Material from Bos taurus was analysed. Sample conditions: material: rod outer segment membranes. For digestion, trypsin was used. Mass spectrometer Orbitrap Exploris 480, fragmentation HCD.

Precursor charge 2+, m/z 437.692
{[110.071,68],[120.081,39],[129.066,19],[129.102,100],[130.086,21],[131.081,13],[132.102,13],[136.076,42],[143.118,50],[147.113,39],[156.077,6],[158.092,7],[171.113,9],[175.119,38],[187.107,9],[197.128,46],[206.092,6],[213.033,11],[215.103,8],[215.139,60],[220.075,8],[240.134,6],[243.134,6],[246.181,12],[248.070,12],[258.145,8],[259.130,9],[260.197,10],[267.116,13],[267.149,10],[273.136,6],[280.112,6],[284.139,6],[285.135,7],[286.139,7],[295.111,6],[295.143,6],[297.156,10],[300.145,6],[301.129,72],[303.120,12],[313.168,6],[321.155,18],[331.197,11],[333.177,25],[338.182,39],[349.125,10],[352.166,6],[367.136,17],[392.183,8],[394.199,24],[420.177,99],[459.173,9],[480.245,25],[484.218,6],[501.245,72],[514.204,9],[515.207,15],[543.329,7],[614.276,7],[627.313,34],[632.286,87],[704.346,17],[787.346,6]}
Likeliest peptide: SC[Carbamidomethyl]FFGEK
Confidence: 99%
Mods: carbamidomethylation on C2; Bond coverage: 5 of 6; Protein match: Embigin (EMB, A0AAA9SGX1); Measured neutral mass: 873.369 Da; Residues whose order the peaks leave open: G5-E6
Peak annotations: 120.081 [imm. F], 129.102 [y1-18], 130.086 [y1-17], 147.113 [y1], 220.075 [a2], 248.070 [b2], 258.145 [y2-18], 259.130 [y2-17], 333.177 [y3], 480.245 [y4], 627.313 [y5], 787.346 [y6]